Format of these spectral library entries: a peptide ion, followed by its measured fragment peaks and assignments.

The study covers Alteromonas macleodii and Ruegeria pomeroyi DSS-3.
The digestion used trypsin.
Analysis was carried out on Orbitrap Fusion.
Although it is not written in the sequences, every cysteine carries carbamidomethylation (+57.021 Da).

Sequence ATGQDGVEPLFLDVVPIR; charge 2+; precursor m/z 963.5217
1168.707 | 100 [y10+];
1297.751 | 52 [y11+];
385.255 | 39 [y3+];
583.392 | 21 [y5+];
1453.838 | 20 [y13+];
1569.871 | 17 [y14+ isotope];
1568.869 | 16 [y14+];
173.092 | 14 [b2+];
958.571 | 13 [y8+];
811.505 | 11 [y7+];
698.421 | 11 [y6+];
484.324 | 11 [y4+];
175.119 | 11 [y1+];
1279.745 | 10 [y11-H2O+];
611.277 | 9 [b7-H2O+];
301.114 | 9 [int GQD];
287.135 | 8 [int TGQ];
1397.818 | 7 [y12+ isotope];
402.161 | 7 [int TGQD];
473.198 | 7 [b5+];
1396.821 | 7 [y12+];
272.124 | 7 [int DGV];
186.087 | 7 [int GQ];
247.140 | 6;
284.087 | 6;
512.205 | 5 [b6-H2O+];
368.229 | 5 [y3-NH3+];
358.171 | 5 [b4+];
601.293 | 5 [a7+];
740.319 | 5 [b8-H2O+];
211.144 | 4 [int PL];
183.149 | 4 [int PL-CO];
455.186 | 4 [b5-H2O+];
629.288 | 4 [b7+];
212.103 | 4 [b3-H2O+];
1071.659 | 4 [y9+];
355.160 | 4;
244.092 | 4 [int QD];
758.330 | 4 [b8+];
612.272 | 4;
586.325 | 4 [int PLFLD];
594.253 | 4;
155.081 | 3 [b2-H2O+];
438.159 | 3;
685.402 | 3;
1198.638 | 3;
358.212 | 3 [int PLF];
584.276 | 3;
583.286 | 3;
227.102 | 3 [int EP];
441.174 | 3;
383.153 | 3;
495.178 | 3;
540.240 | 3;
337.151 | 2;
244.128 | 2;
1311.681 | 2;
169.061 | 2;
784.471 | 2;
384.149 | 2;
1398.839 | 2;
457.201 | 2;
341.108 | 2;
426.197 | 2
P(correct): 99%

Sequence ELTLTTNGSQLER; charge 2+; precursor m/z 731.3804
1005.495 | 100 [y9+];
904.447 | 69 [y8+];
215.139 | 68 [a2+];
326.171 | 47 [b3-H2O+];
803.399 | 40 [y7+];
1118.579 | 32 [y10+];
243.134 | 29 [b2+];
689.356 | 29 [y6+];
1219.626 | 27 [y11+];
344.181 | 26 [b3+];
187.144 | 26;
175.119 | 22 [y1+];
308.160 | 20;
225.123 | 16 [b2-H2O+];
197.128 | 16;
298.176 | 12;
393.249 | 11;
988.470 | 10 [y9-NH3+];
632.336 | 9 [y5+];
488.291 | 8;
304.161 | 8 [y2+];
417.245 | 8 [y3+];
439.256 | 8 [b4-H2O+];
411.260 | 8;
540.303 | 7 [b5-H2O+];
316.186 | 7 [a3+];
969.472 | 6;
887.421 | 6 [y8-NH3+];
786.371 | 6 [y7-NH3+];
987.486 | 5 [y9-H2O+];
280.165 | 5;
545.304 | 5 [y4+];
601.312 | 5 [y11-H2O++];
427.219 | 4;
522.292 | 4;
421.245 | 4;
1202.603 | 4 [y11-NH3+];
485.243 | 4;
185.092 | 4 [int TT-H2O];
961.468 | 4;
1101.560 | 4 [y10-NH3+];
886.435 | 3 [y8-H2O+];
278.153 | 3;
169.133 | 3;
1221.615 | 3;
231.096 | 3;
1100.565 | 3 [y10-H2O+];
203.102 | 3 [int TT];
458.751 | 3;
510.264 | 2;
623.343 | 2;
1201.619 | 2 [y11-H2O+];
152.107 | 2;
400.216 | 2 [y3-NH3+];
860.422 | 2;
710.373 | 2;
216.097 | 2 [int TN];
605.329 | 2;
528.274 | 2 [y4-NH3+];
1015.480 | 2;
158.092 | 2 [y1-NH3+];
592.801 | 2;
445.230 | 2;
429.271 | 2 [int LTLT]
P(correct): 99%